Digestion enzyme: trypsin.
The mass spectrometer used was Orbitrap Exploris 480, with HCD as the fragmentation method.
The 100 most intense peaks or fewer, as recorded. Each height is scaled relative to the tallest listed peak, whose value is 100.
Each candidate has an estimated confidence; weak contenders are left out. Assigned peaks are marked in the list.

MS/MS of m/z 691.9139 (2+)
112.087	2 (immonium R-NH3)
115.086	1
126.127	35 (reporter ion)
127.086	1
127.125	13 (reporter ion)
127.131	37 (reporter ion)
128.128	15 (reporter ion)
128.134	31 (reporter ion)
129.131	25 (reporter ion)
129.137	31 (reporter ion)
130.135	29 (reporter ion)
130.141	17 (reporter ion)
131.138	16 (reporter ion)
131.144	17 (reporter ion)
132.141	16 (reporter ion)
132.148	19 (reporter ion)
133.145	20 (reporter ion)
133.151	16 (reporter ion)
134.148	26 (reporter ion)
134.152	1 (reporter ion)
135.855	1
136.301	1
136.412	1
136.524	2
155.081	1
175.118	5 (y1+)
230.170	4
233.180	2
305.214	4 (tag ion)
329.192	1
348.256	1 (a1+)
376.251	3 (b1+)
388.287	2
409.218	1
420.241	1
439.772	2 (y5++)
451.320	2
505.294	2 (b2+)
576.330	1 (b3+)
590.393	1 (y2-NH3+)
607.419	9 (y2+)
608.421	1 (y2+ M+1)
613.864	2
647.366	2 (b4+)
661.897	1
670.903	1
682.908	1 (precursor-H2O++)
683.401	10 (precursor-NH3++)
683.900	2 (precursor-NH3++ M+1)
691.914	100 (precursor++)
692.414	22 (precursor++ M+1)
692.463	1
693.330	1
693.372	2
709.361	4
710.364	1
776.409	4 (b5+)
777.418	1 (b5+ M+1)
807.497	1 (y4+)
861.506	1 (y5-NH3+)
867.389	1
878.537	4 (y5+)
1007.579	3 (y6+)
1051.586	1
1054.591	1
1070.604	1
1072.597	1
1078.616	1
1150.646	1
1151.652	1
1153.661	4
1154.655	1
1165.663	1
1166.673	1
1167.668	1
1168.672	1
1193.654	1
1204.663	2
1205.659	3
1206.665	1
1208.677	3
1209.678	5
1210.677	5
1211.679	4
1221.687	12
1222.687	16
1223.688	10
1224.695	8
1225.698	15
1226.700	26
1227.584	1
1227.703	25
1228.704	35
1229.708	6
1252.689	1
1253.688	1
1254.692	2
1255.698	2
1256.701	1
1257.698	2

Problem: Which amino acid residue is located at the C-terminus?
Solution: That is arginine (R).

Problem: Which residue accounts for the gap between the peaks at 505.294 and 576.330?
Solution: The peaks are 71.036 apart, matching alanine (A) with residue mass 71.037.

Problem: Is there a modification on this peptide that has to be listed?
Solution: Yes, the peptide is modified: a TMTpro tag on the N-terminus and a TMTpro tag on K6.

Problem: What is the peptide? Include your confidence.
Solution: [TMTpro]-AEAAEK[TMTpro]R
Match confidence: fairly confident

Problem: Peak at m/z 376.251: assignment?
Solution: Assignment for m/z 376.251: b1+, i.e. the first residue (A), charge 1+.

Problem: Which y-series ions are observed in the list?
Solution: y1, y2, y4, y5 and y6.

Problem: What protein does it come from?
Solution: Capping protein-inhibiting regulator of actin dynamics (CRACD, Q6ZU35), residues 240 to 246 (shared; other genes: 1).

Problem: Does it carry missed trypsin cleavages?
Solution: Yes: after K6 (1 in all).